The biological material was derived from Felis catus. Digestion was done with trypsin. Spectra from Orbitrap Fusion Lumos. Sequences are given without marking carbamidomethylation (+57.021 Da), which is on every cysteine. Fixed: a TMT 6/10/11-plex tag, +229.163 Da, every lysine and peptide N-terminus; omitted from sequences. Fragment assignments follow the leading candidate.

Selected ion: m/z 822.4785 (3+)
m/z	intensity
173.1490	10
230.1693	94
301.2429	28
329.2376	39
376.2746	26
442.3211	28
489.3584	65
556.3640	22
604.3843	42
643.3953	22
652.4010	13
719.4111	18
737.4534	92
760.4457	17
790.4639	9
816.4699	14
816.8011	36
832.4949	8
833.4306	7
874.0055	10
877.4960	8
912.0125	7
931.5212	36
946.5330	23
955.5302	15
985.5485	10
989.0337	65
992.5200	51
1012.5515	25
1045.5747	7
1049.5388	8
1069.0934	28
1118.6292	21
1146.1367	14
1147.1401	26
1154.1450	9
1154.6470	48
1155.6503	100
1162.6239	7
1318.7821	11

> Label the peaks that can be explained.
{"376.2746": "y1 +K", "489.3584": "y2 +L", "604.3843": "y3 +D", "719.4111": "y4 +D", "832.4949": "y5 +I", "946.5330": "y6 +N", "652.4010": "y7(2+) +K", "737.4534": "y9(2+) +GL", "912.0125": "y12(2+) +FSD", "955.5302": "y13(2+) +S", "1012.5515": "y14(2+) +N", "1069.0934": "y15(2+) +L", "329.2376": "b1 +V", "442.3211": "b2 +L", "556.3640": "b3 +N", "643.3953": "b4 +S", "790.4639": "b5 +F", "877.4960": "b6 +S", "992.5200": "b7 +D", "1049.5388": "b8 +G", "1162.6239": "b9 +L", "760.4457": "b10(2+) +K", "874.0055": "b12(2+) +NI", "931.5212": "b13(2+) +D", "989.0337": "b14(2+) +D", "1045.5747": "b15(2+) +L", "301.2429": "a1", "816.4699": "precursor-H2O(3+)", "816.8011": "precursor-NH3(3+)", "230.1693": "intact tag"}

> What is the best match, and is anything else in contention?
* VLNSFSDGLKNIDDLK: 99%

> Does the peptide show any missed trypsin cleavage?
1: after K10.

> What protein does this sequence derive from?
Hemoglobin subunit beta-A/B (HBB, P07412), residues 67 to 82 (shared; other genes: 1).